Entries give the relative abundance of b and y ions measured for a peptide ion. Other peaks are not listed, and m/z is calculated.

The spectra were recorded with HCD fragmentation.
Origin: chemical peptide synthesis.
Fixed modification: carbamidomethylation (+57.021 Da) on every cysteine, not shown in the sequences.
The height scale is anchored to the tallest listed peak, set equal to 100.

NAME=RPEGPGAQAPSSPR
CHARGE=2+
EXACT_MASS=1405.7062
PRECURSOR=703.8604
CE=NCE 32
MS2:
{175.119, 38.0} y1
{254.161, 55.0} b2
{272.172, 27.0} y2
{383.204, 79.0} b3
{397.201, 7.0} b8^2
{432.720, 9.0} b9^2
{440.225, 8.0} b4
{484.251, 5.0} y10^2
{543.289, 30.0} y5
{594.299, 5.0} b6
{614.326, 15.0} y6
{625.810, 23.0} y13^2
{665.337, 7.0} b7
{742.384, 5.0} y7
{793.395, 26.0} b8
{864.432, 62.0} b9
{967.496, 17.0} y10
{1024.517, 100.0} y11
{1048.517, 16.0} b11
{1135.549, 49.0} b12
{1153.560, 31.0} y12
{1250.612, 69.0} y13

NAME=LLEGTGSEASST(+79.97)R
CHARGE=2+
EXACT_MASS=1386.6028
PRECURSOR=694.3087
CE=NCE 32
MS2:
{175.119, 30.0} y1
{227.175, 100.0} b2
{356.218, 13.0} b3
{530.197, 20.0} y4
{601.234, 32.0} y5
{730.277, 12.0} y6
{817.309, 27.0} y7
{874.330, 55.0} y8
{975.378, 23.0} y9
{1032.399, 80.0} y10
{1161.442, 47.0} y11

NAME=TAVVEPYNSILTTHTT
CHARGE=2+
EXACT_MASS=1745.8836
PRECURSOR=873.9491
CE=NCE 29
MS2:
{120.066, 3.0} y1
{173.092, 60.0} b2
{221.113, 14.0} y2
{272.160, 100.0} b3
{358.172, 9.0} y3
{371.229, 25.0} b4
{459.220, 7.0} y4
{500.271, 12.0} b5
{560.267, 19.0} y5
{624.317, 24.0} y11^2
{673.352, 22.0} y6
{688.838, 2.0} y12^2
{786.436, 5.0} y7
{814.420, 2.0} b15^2
{874.430, 28.0} b8
{987.511, 8.0} y9
{1150.574, 5.0} y10
{1247.627, 90.0} y11
{1376.669, 20.0} y12
{1475.738, 13.0} y13

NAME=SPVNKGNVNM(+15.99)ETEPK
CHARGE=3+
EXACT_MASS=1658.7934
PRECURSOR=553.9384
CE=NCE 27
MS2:
{147.113, 28.0} y1
{185.092, 42.0} b2
{244.166, 100.0} y2
{284.160, 22.0} b3
{375.671, 14.0} y6^2
{432.692, 26.0} y7^2
{455.741, 12.0} b9^2
{474.256, 45.0} y4
{482.226, 11.0} y8^2
{526.298, 20.0} b5
{529.258, 25.0} b10^2
{603.298, 76.0} y5
{631.806, 14.0} y11^2
{688.827, 50.0} y12^2
{697.363, 39.0} b7
{738.362, 26.0} y13^2
{750.334, 70.0} y6
{796.431, 45.0} b8
{864.377, 70.0} y7
{910.474, 16.0} b9
{1134.510, 15.0} y10

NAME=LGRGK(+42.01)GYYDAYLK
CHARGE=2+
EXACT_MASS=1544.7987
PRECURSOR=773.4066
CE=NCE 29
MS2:
{147.113, 55.0} y1
{260.197, 66.0} y2
{327.214, 8.0} b3
{387.716, 2.0} b7^2
{423.260, 23.0} y3
{469.248, 3.0} b8^2
{494.297, 44.0} y4
{526.762, 55.0} b9^2
{554.341, 3.0} b5
{562.280, 53.0} b10^2
{609.324, 7.0} y5
{643.812, 23.0} b11^2
{700.354, 3.0} b12^2
{774.426, 13.0} b7
{937.489, 11.0} b8
{992.472, 4.0} y8
{1052.516, 98.0} b9
{1123.553, 83.0} b10
{1219.599, 3.0} y10
{1286.616, 100.0} b11
{1399.700, 49.0} b12

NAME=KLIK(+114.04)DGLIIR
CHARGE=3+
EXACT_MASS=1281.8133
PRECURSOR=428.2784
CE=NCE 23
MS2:
{175.119, 6.0} y1
{201.147, 11.0} y3^2
{242.186, 9.0} b2
{257.689, 7.0} y4^2
{286.200, 2.0} y5^2
{288.203, 39.0} y2
{299.208, 17.0} b4^2
{343.713, 4.0} y6^2
{355.270, 33.0} b3
{356.721, 15.0} b5^2
{385.232, 6.0} b6^2
{401.287, 100.0} y3
{441.774, 12.0} b7^2
{464.782, 46.0} y7^2
{498.316, 4.0} b8^2
{514.371, 22.0} y4
{521.324, 15.0} y8^2
{571.393, 30.0} y5
{577.866, 7.0} y9^2
{597.408, 7.0} b4
{686.420, 34.0} y6
{712.435, 6.0} b5
{769.457, 8.0} b6
{882.541, 8.0} b7

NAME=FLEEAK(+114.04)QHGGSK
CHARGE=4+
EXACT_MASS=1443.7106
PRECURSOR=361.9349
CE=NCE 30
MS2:
{147.113, 27.0} y1
{234.145, 15.0} y2
{261.160, 36.0} b2
{291.166, 22.0} y3
{307.156, 7.0} y6^2
{348.188, 100.0} y4
{390.202, 11.0} b3
{428.225, 20.0} y7^2
{433.221, 3.0} y11^3
{463.744, 29.0} y8^2
{485.247, 70.0} y5
{528.265, 11.0} y9^2
{592.786, 16.0} y10^2
{613.305, 39.0} y6
{855.443, 6.0} y7
{926.480, 5.0} y8

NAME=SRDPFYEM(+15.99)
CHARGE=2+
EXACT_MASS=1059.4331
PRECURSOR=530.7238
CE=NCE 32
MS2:
{166.053, 100.0} y1
{244.140, 9.0} b2
{295.096, 17.0} y2
{359.167, 43.0} b3
{456.220, 9.0} b4
{458.159, 6.0} y3
{603.289, 85.0} b5
{766.352, 87.0} b6
{895.394, 74.0} b7

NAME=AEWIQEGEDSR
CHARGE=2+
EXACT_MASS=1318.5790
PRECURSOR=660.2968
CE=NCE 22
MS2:
{175.119, 2.0} y1
{201.087, 15.0} b2
{262.151, 12.0} y2
{377.178, 7.0} y3
{387.166, 60.0} b3
{410.675, 3.0} y7^2
{467.217, 3.0} y8^2
{500.250, 28.0} b4
{506.221, 5.0} y4
{560.257, 100.0} y9^2
{563.242, 37.0} y5
{624.778, 4.0} y10^2
{628.309, 12.0} b5
{692.285, 44.0} y6
{757.352, 13.0} b6
{814.373, 2.0} b7
{820.343, 93.0} y7
{933.427, 41.0} y8
{943.416, 3.0} b8
{1058.443, 4.0} b9
{1119.506, 23.0} y9